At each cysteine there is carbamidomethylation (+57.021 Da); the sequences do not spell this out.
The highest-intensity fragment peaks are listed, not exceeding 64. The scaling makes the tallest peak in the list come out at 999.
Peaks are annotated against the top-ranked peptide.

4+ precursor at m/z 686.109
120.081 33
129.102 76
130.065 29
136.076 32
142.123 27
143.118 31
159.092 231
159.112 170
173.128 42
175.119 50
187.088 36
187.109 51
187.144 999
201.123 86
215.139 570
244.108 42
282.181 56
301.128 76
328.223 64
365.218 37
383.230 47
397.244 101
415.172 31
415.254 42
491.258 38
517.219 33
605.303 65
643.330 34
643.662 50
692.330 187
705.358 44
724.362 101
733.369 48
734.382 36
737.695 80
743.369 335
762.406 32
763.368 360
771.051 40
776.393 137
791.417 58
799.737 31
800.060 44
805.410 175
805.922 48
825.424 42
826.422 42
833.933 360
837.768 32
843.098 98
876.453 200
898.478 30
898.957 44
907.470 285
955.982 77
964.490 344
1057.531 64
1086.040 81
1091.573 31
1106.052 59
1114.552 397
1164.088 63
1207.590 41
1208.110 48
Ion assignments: Imm-F 120.081 | Imm-W 159.092 | internal SV-CO 159.112 | internal LS-CO 173.128 | y1 175.119 | internal SV 187.109 | a2 187.144 | internal LS 201.123 | b2 215.139 | internal GW 244.108 | internal WN 301.128 | b3 328.223 | b4-H2O 397.244 | internal GGWN 415.172 | b4 415.254 | y4 491.258 | y5 605.303 | y17^3 643.330 | y17^3 13C 643.662 | y6 692.330 | y18^3 705.358 | y19^3 724.362 | y20^3 743.369 | y7 763.368 | y21^3 776.393 | y15-NH3^2 825.424 | y15^2 833.933 | y23^3 843.098 | y8 876.453 | y16-NH3^2 898.957 | y16^2 907.470 | y17-NH3^2 955.982 | y17^2 964.490 | y18^2 1057.531 | y19^2 1086.040 | y10 1091.573 | y20^2 1114.552 | y21^2 1164.088 | y22^2 1207.590
Match: TLLSVGGWNFGSQRFSKIASNTQSR
Confidence: secure
Other contenders: none
Modified residues: none; Elemental formula: C120H189N37O37; Precursor neutral mass: 2740.407 Da

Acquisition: This one is from Homo sapiens. The proteins underwent trypsin digestion. MS2 fragmentation method: HCD.